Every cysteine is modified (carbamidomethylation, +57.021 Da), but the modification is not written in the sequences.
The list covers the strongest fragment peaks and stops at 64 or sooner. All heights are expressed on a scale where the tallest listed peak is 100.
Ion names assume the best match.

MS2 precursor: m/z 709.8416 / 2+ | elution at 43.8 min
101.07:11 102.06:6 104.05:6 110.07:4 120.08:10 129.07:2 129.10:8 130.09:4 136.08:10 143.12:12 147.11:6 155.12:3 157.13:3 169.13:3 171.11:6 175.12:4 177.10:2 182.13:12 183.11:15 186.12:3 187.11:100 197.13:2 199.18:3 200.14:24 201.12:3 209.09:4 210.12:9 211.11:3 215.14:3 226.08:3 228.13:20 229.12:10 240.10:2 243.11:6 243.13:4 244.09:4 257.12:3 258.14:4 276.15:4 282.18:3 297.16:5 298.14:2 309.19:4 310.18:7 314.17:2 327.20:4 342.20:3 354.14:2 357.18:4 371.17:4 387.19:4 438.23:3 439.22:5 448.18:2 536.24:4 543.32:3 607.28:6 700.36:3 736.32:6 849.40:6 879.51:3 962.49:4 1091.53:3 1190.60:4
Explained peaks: y2 +PA = 187.11 | b2 +AV = 171.11 | b3 +G = 228.13 | y3-H2O = 297.16 | y3-NH3 = 298.14 | b3-H2O = 210.12 | a2 = 143.12 | a3 = 200.14 | internal EL-CO = 215.14 | internal NE-H2O = 226.08 | internal NQ = 243.11 | internal EL = 243.13 | internal NE = 244.09 | internal QQ = 257.12 | internal NEL = 357.18 | internal NQQ = 371.17 | internal GFNE = 448.18 | imm(Q) = 101.07 | imm(E) = 102.06 | imm(M) = 104.05 | imm(F) = 120.08
Ranking:
1) AVGFNELMNQQPA: 90%
Elemental formula: C61H95N17O20S; Share of listed intensity explained: 56%; Bond coverage: 3 of 12; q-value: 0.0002; Source protein: Trigger factor (tig, B6EHK2); Location: 420-432

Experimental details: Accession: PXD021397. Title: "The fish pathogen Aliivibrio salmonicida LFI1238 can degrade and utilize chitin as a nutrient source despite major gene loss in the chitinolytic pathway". Derived from Aliivibrio salmonicida LFI1238. Experimental condition: strain: LFI1238; medium: minimal medium with 1% beta-chitin as sole carbon source; time: mid-exponential phase. Protease: trypsin. Instrument used: Q Exactive. Fragmentation used: HCD.